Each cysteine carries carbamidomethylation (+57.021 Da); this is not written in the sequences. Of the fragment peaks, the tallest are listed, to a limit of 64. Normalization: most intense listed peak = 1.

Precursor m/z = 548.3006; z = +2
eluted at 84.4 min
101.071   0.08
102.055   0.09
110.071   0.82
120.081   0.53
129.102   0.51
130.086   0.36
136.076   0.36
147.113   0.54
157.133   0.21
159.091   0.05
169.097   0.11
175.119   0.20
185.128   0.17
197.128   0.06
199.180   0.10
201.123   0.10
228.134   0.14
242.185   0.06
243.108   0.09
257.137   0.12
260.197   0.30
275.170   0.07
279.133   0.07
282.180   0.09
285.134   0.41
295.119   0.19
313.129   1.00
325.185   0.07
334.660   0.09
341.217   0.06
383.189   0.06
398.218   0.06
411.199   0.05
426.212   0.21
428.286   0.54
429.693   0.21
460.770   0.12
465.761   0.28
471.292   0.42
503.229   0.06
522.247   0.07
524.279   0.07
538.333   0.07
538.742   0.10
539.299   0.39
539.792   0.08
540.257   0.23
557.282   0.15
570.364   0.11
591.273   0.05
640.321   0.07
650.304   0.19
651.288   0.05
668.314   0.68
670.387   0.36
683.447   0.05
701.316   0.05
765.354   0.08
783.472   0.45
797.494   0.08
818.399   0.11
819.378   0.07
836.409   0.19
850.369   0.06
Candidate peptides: {"[Formyl]-FHINQPALK": "fairly high, 85%", "something else": "very low, 15%"}
Explained intensity: 75%
Bonds covered: 8 of 8
Taxon: Mus musculus
Explained peaks: 101.071 [Q immonium], 110.071 [H immonium], 120.081 [F immonium], 129.102 [y(1)-H2O], 130.086 [y(1)-NH3], 147.113 [y(1)], 157.133 [int(AL-CO)], 169.097 [int(PA)], 185.128 [int(AL)], 228.134 [int(IN)], 242.185 [y(2)-H2O], 243.108 [int(NQ)], 260.197 [y(2)], 282.180 [int(PAL)], 285.134 [a(2)], 295.119 [b(2)-H2O], 313.129 [b(2)], 334.660 [b(5)²⁺], 383.189 [b(6)²⁺], 398.218 [a(3)], 411.199 [int(NQPA)], 426.212 [b(3)], 428.286 [y(4)], 460.770 [y(8)²⁺], 522.247 [b(4)-H2O], 539.299 [precursor-H2O²⁺], 539.792 [precursor-NH3²⁺], 540.257 [b(4)], 640.321 [a(5)], 650.304 [b(5)-H2O], 651.288 [b(5)-NH3], 668.314 [b(5)], 670.387 [y(6)], 783.472 [y(7)], 818.399 [b(7)-H2O], 819.378 [b(7)-NH3], 836.409 [b(7)]

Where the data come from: Taxon: Mus musculus. The sample: genotype: wild type; material: heart; extract: integral membrane fraction (carbonate-extracted); time: adult. The digestion used trypsin.